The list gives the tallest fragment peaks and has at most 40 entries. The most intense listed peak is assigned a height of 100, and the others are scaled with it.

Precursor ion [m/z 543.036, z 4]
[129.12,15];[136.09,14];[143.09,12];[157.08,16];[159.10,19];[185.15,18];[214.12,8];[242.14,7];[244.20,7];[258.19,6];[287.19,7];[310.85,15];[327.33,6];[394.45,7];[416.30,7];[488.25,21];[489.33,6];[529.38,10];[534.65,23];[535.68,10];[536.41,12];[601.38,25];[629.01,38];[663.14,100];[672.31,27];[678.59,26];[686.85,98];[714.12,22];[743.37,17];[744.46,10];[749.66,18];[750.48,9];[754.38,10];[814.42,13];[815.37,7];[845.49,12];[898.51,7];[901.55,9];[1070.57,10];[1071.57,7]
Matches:
  SREDLAAAVSVSTKFPAYEK | 99%
Chemical formula: C96H153N25O32 | Share of listed intensity explained: 42%
Annotated peaks:
629.01,y_11²⁺
672.31,b_6
678.59,y_12²⁺
601.38,b_5
714.12,y_13²⁺
488.25,b_4
749.66,y_14²⁺
743.37,b_7
129.12,y_1-H2O
136.09,imm. Y
814.42,b_8
754.38,y_6
1070.57,y_9
744.46,b_7 M+1
815.37,b_8 M+1
244.20,b_2
1071.57,y_9 M+1
489.33,b_4 M+1
258.19,y_2-H2O

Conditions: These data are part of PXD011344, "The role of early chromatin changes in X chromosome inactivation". The sample under study is from Mus musculus. Conditions of this sample: strain: TX1072 female embryonic stem cell line or derived clone; material: embryonic stem cell nuclear extract; extract: anti-FLAG immunoprecipitation, on-bead digest. Digestion of the proteins employed trypsin. Acquisition details: instrument Orbitrap Fusion, fragmentation HCD. Fragments were measured at unit resolution, so match them within 0.5 m/z.